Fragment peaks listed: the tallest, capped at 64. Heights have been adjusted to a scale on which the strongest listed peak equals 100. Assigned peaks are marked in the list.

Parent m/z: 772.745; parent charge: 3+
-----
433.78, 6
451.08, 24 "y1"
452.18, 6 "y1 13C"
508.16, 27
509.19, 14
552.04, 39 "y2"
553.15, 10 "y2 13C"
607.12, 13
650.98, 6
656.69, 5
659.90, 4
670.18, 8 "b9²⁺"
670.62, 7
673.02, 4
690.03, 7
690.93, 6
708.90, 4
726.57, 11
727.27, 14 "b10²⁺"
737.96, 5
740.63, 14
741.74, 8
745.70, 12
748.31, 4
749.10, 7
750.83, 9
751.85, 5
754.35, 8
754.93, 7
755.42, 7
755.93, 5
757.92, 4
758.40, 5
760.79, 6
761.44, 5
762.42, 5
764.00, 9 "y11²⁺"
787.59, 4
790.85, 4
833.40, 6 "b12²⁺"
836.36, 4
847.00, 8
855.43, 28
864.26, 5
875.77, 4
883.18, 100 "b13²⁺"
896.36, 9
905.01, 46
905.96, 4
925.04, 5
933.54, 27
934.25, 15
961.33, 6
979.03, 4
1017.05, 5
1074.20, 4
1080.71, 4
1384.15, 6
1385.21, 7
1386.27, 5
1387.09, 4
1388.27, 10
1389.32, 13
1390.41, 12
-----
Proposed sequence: [TMTpro]-EDLQM[Oxidation]ESEGIVNVTK[TMTpro] (99%)
Mods: a TMTpro tag on the N-terminus, oxidation on M5 and a TMTpro tag on K15
Intensity explained: 31%
Precursor neutral mass: 2315.213 Da
Order not fixed by the main ion series: E1-Q4, M5-G9, V11-N12

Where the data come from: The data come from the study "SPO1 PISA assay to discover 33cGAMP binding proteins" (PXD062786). Origin (species): Bacillus phage SPO1. Conditions of this sample: material: phage-infected cell lysate; extract: soluble protein after heat treatment (PISA); multiplexed conditions: buffer control, 3′3′-cGAMP 200 µM, 3′3′-cGG 200 µM; heat gradient 48–58 °C. The proteins were cleaved with trypsin. Acquisition details: instrument Orbitrap Eclipse, fragmentation CID. Fragment m/z values are accurate only to about 0.5.